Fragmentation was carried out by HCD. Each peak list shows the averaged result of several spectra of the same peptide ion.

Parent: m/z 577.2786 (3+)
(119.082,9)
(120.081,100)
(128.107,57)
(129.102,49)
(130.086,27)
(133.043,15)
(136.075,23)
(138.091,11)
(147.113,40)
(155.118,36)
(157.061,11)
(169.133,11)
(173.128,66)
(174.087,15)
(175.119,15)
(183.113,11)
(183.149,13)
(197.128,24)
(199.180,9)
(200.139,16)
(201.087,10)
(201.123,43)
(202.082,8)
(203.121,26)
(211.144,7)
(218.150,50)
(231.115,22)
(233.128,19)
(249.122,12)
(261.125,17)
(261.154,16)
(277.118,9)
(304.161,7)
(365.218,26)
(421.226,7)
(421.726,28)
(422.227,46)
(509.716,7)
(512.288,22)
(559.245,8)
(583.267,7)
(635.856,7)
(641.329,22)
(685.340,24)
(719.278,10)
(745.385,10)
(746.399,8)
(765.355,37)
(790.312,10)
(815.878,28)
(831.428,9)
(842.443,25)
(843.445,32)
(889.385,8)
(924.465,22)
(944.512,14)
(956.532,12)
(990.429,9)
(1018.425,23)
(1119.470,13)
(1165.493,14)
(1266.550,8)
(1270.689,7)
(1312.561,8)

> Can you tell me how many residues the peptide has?
Number of residues: 15.

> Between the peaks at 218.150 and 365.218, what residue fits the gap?
Between the peaks lies a gap of 147.068, matching phenylalanine (F), for which the residue mass is 147.068.

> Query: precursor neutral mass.
From (m/z − 1.00728) × 3 we get 1728.814 Da.

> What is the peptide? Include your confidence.
VTC(cam)SAREDAVEFFAK
How sure: confident, 99%

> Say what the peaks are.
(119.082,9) n/a
(120.081,100) immonium F
(128.107,57) n/a
(129.102,49) y1-18
(130.086,27) y1-17
(133.043,15) immonium C(cam)
(136.075,23) n/a
(138.091,11) n/a
(147.113,40) y1
(155.118,36) n/a
(157.061,11) n/a
(169.133,11) n/a
(173.128,66) a2
(174.087,15) n/a
(175.119,15) n/a
(183.113,11) y3(2+)
(183.149,13) n/a
(197.128,24) n/a
(199.180,9) n/a
(200.139,16) y2-18
(201.087,10) n/a
(201.123,43) b2
(202.082,8) n/a
(203.121,26) n/a
(211.144,7) n/a
(218.150,50) y2
(231.115,22) n/a
(233.128,19) n/a
(249.122,12) n/a
(261.125,17) n/a
(261.154,16) n/a
(277.118,9) n/a
(304.161,7) n/a
(365.218,26) y3
(421.226,7) n/a
(421.726,28) n/a
(422.227,46) n/a
(509.716,7) n/a
(512.288,22) y4
(559.245,8) n/a
(583.267,7) n/a
(635.856,7) n/a
(641.329,22) y5
(685.340,24) y12(2+)
(719.278,10) n/a
(745.385,10) n/a
(746.399,8) n/a
(765.355,37) y13(2+)
(790.312,10) n/a
(815.878,28) y14(2+)
(831.428,9) n/a
(842.443,25) n/a
(843.445,32) n/a
(889.385,8) n/a
(924.465,22) n/a
(944.512,14) n/a
(956.532,12) n/a
(990.429,9) b9
(1018.425,23) n/a
(1119.470,13) n/a
(1165.493,14) n/a
(1266.550,8) n/a
(1270.689,7) n/a
(1312.561,8) n/a